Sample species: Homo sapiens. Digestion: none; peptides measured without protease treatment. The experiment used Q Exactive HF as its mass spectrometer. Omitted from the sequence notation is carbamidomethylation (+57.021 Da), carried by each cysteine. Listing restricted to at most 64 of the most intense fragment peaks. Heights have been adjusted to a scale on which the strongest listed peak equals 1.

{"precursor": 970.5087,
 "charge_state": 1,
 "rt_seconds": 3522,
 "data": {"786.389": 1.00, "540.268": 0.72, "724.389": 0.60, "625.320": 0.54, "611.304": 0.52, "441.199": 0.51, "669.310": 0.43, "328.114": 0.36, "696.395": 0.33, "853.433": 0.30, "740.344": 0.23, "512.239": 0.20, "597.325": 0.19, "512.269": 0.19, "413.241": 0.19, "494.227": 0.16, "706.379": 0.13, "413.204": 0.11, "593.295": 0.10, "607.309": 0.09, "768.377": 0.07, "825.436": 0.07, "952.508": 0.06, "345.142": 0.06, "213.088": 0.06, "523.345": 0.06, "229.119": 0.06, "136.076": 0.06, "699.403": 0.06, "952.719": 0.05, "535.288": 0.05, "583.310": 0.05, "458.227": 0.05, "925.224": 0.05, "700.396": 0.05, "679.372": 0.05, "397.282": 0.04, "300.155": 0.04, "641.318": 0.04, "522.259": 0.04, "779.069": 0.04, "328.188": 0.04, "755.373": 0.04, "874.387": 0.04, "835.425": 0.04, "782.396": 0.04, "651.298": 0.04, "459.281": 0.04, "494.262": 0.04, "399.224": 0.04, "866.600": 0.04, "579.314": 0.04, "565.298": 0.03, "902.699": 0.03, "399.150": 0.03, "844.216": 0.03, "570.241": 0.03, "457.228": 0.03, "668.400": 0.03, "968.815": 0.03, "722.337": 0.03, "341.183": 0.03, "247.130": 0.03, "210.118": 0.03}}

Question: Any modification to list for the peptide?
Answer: Negative.

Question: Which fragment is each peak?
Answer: 247.130 is y(2)+ +EV; 459.281 is y(4)+ +LV; 786.389 is y(7)+ +PDD; 512.239 is b(5)+; 625.320 is b(6)+ +L; 724.389 is b(7)+ +V; 853.433 is b(8)+ +E; 229.119 is y(2)-H2O+; 328.188 is y(3)-H2O+; 768.377 is y(7)-H2O+; 494.227 is b(5)-H2O+; 607.309 is b(6)-H2O+; 706.379 is b(7)-H2O+; 835.425 is b(8)-H2O+; 597.325 is a(6)+; 696.395 is a(7)+; 825.436 is a(8)+; 952.508 is parent-H2O+; 328.114 is PDD internal; 441.199 is LPDD internal; 457.228 is DLVE internal; 540.268 is PDDLV internal; 669.310 is PDDLVE internal

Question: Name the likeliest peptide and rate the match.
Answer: ALPDDLVEV
Conf.: very high
Alternatives: none

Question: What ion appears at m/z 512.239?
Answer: The peak at m/z 512.239 is the ion b(5)+, which here means the first 5 residues (ALPDD), charge 1+.

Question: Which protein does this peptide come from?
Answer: Plastin-1 (PLS1, Q14651), residues 600 to 608.

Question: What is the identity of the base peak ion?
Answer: The peak at m/z 786.389 is the ion y(7)+, which here means the last 7 residues (PDDLVEV), charge 1+.